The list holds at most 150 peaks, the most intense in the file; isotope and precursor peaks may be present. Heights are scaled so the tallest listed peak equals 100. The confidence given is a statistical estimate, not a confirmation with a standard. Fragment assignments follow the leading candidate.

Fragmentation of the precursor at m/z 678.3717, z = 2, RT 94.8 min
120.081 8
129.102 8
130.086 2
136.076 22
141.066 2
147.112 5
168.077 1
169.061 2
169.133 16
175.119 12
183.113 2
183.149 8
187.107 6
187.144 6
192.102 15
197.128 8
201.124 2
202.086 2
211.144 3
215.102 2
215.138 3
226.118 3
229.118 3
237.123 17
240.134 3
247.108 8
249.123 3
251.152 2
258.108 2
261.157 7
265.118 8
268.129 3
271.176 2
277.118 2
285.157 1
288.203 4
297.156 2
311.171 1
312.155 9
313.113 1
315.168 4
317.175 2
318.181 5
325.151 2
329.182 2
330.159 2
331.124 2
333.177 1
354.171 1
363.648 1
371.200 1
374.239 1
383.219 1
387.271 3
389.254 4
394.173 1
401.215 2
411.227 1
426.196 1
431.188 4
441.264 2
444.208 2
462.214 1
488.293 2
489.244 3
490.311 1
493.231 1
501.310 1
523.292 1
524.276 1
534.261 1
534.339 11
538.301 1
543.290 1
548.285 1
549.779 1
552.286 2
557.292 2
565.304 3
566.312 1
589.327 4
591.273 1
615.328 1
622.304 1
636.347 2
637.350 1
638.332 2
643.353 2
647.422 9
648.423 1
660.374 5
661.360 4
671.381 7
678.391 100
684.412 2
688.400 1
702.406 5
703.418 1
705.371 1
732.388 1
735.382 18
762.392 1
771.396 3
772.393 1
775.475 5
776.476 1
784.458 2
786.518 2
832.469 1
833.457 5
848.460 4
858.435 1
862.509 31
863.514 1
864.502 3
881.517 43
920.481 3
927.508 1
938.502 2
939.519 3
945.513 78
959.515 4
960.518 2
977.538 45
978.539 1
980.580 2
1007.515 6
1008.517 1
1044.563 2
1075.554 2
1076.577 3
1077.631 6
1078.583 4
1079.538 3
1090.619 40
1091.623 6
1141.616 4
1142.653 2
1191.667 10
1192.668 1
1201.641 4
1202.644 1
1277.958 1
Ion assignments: y8 = 945.513 | y8-CH4SO = 881.517 | y6 = 735.382 | y1 = 175.119 | b3 = 312.155 | y6-CH4SO = 671.381 | a2 = 187.107 | y7 = 848.460 | y2 = 288.203 | y3 = 387.271 | y2-NH3 = 271.176 | b2 = 215.102 | y8-H2O = 927.508 | b4 = 411.227 | y4 = 501.310
Best match: DVPVPISM(ox)NVLR
Confidence: fairly confident, 95%
Not ruled out: -
Molecular formula: C59H102N16O18S; Calculated monoisotopic mass: 1354.7279 Da; Precursor mass error: +0.7 ppm; Share of listed intensity explained: 24%; Bond coverage: 9 of 11; Observed mass: 1354.729 Da; Order not shown by the fragments: D1-V2, S7-M8
Probable second peptide in the scan: YTLDSQLFVLR [z=2] - b2 = 265.118 | b4 = 493.231 | y4 = 534.339 | y5 = 647.422 | y7 = 862.509 | y8 = 977.538 | y9 = 1090.619 | y10 = 1191.667

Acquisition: Sample details: organism: Cuerna striata; material: spermatostyles (pooled from several males); extract: SDS-PAGE gel slice, in-gel tryptic digest; fraction: gel slice 2. Digestion enzyme: trypsin. Instrument = Orbitrap Fusion Lumos.